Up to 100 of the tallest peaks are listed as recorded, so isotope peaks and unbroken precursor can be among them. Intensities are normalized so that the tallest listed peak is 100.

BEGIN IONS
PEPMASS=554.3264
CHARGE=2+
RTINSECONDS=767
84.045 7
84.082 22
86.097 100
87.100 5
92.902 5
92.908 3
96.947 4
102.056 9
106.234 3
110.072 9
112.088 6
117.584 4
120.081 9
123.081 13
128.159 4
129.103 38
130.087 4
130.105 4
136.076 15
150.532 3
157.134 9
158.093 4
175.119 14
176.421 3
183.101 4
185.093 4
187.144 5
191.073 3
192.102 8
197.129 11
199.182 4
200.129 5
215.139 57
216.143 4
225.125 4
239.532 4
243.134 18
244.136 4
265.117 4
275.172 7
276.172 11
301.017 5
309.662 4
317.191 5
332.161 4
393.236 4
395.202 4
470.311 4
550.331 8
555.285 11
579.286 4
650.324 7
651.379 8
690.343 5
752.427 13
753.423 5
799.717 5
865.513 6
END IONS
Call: EIITTFKQK
Reliability: very high, 99%
Alternatives: n/a
Modifications: none; Elemental formula: C51H86N12O15; Calculated mass: 1106.6336 Da; Mass error: +4.2 ppm; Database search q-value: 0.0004; Protein: ATP synthase subunit alpha (atpA, A0A0K2G725)
Annotation:
  84.045 imm. E-H2O
  84.082 imm. K-NH3
  86.097 imm. L/I
  87.100 imm. L/I isotope
  102.056 a1
  120.081 imm. F
  129.103 y1-H2O
  130.087 y1-NH3
  130.105 y1-H2O isotope
  215.139 a2
  216.143 a2 isotope
  225.125 b2-H2O
  243.134 b2
  244.136 b2 isotope
  275.172 y2
  276.172 int FK
  317.191 y5-H2O++
  550.331 y4
  651.379 y5
  752.427 y6
  865.513 y7

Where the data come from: Source organism: Nitrospira moscoviensis. The sample: strain: M-1; genome: NZ_CP011801.1; material: cells; medium: NOB mineral salts medium with nitrite; setting: membrane bioreactor, steady state; extract: membrane protein fraction (DDM solubilised). The proteins were cleaved with trypsin. MS instrument: Q Exactive.